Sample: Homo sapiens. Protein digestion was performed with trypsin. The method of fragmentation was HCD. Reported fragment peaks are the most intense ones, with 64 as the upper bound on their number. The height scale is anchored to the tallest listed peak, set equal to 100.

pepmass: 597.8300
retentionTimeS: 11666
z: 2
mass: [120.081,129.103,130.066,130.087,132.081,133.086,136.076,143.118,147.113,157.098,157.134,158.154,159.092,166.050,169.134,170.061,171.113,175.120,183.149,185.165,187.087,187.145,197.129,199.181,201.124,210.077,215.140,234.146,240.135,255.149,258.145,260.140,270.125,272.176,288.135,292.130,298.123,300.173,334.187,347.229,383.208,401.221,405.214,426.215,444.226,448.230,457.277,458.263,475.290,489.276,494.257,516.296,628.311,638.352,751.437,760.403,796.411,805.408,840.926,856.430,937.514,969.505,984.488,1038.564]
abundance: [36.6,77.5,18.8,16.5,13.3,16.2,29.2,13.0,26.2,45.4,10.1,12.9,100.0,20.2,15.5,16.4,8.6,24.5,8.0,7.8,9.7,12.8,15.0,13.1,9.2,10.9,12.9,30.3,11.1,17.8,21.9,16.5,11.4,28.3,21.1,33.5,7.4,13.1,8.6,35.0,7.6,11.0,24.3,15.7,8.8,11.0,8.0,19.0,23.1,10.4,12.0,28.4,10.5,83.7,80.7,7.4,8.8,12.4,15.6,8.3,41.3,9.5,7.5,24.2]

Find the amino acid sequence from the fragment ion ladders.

At charge 2+, a precursor m/z of 597.8300 gives a neutral mass of 1193.645 Da.

From a start of water plus a proton (19.018), the y ions read from the C-terminal end:
y1 147.113: +128.095 = K
y2 234.146: +87.033 = S
y3 347.229: +113.083 = L/I
y4 475.290: +128.061 = Q
y5 638.352: +163.062 = Y
y6 751.437: +113.085 = L/I
y7 937.514: +186.077 = W
y8 1038.564: +101.050 = T
Mass difference, last y ion to MH+: 156.09 = a gap, perhaps R, or G + V

b ladder, starting at 1.007 for a proton, read from the N-terminus:
b? 157.098: +156.091 = a gap, perhaps R, or G + V
b? 258.145: +101.047 = T
b? 444.226: +186.081 = W

From these steps alone: [156.091 Da]TWLYQLSK. L = Leu or Ile.

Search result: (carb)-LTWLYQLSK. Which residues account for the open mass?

156.091 Da is (carb)-L, whose residues add up to 156.090.
Whole peptide: calculated 1193.644 Da, measured 1193.645.

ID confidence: firm
Fragment ions:
* 159.092 = Imm-W
* 638.352 = y5
* 751.437 = y6
* 129.103 = a1
* 157.098 = b1
* 937.514 = y7
* 347.229 = y3
* 292.130 = internal-YQ
* 234.146 = y2
* 136.076 = Imm-Y
* 272.176 = internal-WL-28
* 147.113 = y1
* 405.214 = internal-LYQ
* 1038.564 = y8
* 475.290 = y4
* 258.145 = b2
* 288.135 = internal-TW
* 458.263 = y4-17
* 260.140 = internal-TW-28
* 130.087 = y1-17
* 426.215 = b3-18
* 300.173 = internal-WL
* 270.125 = internal-TW-18
* 240.135 = b2-18
* 401.221 = internal-TWL
* 201.124 = internal-LS
* 444.226 = b3
* 457.277 = y4-18
* 383.208 = internal-TWL-18